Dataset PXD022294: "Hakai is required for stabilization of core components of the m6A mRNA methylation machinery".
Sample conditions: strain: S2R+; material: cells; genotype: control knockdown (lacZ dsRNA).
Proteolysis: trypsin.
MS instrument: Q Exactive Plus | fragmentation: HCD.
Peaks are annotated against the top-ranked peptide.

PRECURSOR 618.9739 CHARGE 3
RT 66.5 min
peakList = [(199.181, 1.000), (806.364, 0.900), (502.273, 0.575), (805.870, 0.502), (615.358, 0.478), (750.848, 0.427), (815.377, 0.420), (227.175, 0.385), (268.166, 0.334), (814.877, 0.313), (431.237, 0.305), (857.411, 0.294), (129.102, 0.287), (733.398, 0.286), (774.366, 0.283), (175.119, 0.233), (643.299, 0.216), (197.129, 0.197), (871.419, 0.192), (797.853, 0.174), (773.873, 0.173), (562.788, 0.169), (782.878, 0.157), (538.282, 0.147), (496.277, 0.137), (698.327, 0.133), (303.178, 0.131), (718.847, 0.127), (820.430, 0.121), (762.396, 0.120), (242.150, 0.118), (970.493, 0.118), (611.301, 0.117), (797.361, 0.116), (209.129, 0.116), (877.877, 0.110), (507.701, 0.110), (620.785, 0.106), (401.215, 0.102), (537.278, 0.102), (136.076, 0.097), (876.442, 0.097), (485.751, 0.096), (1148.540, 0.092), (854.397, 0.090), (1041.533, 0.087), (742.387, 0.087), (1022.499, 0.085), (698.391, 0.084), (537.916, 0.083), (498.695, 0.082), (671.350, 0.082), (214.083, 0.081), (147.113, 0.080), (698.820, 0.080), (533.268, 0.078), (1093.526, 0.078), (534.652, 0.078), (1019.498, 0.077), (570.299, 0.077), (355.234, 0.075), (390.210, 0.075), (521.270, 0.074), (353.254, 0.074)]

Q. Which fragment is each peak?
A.
| m/z | ion |
|---|---|
| 175.12 | y1 +R |
| 303.18 | y2 +Q |
| 431.24 | y3 +Q |
| 502.27 | y4 +A |
| 615.36 | y5 +L |
| 762.40 | y6 +M[Oxidation] |
| 1019.50 | y8 +EQ |
| 1148.54 | y9 +E |
| 643.30 | y10++ +H |
| 750.85 | y12++ +SQ |
| 814.88 | y13++ +Q |
| 871.42 | y14++ +L |
| 227.18 | b2 +LL |
| 355.23 | b3 +Q |
| 1093.53 | b9 |
| 620.79 | b10++ +M[Oxidation] |
| 698.39 | y6-CH4SO |
| 611.30 | y10-CH4SO++ |
| 698.33 | y11-H2O++ |
| 698.82 | y11-NH3++ |
| 718.85 | y12-CH4SO++ |
| 782.88 | y13-CH4SO++ |
| 805.87 | y13-H2O++ |
| 806.36 | y13-NH3++ |
| 199.18 | a2 |
| 242.15 | internal LQ |
| 815.38 | y13++ iso1 |

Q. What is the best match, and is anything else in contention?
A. LLQSQHEEQM[Oxidation]LAQQR
Certainty: near certain, 99%
Other candidates: none close

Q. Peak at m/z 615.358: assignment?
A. Ion: y5. m/z: 615.358. Corresponds to the last 5 residues (LAQQR), charge 1+.